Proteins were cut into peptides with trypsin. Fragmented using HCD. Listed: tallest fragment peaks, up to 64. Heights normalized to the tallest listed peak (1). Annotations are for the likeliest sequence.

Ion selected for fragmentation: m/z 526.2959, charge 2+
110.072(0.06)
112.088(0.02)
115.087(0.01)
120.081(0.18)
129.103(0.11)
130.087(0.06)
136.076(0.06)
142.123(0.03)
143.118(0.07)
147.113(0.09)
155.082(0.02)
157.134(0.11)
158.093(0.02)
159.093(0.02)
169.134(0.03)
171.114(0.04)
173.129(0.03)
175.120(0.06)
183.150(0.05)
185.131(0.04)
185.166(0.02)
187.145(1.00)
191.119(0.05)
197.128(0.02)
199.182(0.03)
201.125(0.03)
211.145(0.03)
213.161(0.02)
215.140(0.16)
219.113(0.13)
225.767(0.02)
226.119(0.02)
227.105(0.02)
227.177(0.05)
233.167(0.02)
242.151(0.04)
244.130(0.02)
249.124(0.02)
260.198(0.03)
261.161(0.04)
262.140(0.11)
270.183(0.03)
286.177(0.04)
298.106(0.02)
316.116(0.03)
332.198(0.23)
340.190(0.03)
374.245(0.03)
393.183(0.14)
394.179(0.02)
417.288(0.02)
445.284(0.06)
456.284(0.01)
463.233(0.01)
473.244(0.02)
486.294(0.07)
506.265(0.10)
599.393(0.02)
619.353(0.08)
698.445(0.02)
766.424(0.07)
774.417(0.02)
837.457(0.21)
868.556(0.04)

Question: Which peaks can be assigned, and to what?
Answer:
147.113,y1 +K
262.140,y2 +D
393.183,y3 +M
506.265,y4 +L
619.353,y5 +L
766.424,y6 +F
837.457,y7 +A
215.140,b2 +TI
286.177,b3 +A
129.103,y1-H2O
130.087,y1-NH3
244.130,y2-H2O
197.128,b2-H2O
187.145,a2
157.134,IA-CO internal
185.131,IA internal
191.119,AF-CO internal
199.182,LL-CO internal
219.113,AF internal
227.177,LL internal
233.167,FL-CO internal
261.161,FL internal
332.198,IAF internal
374.245,FLL internal
445.284,IAFL internal
473.244,LLMD internal
120.081,immonium F

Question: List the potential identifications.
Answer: TIAFLLMDK (0.99)

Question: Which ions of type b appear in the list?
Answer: b2 and b3.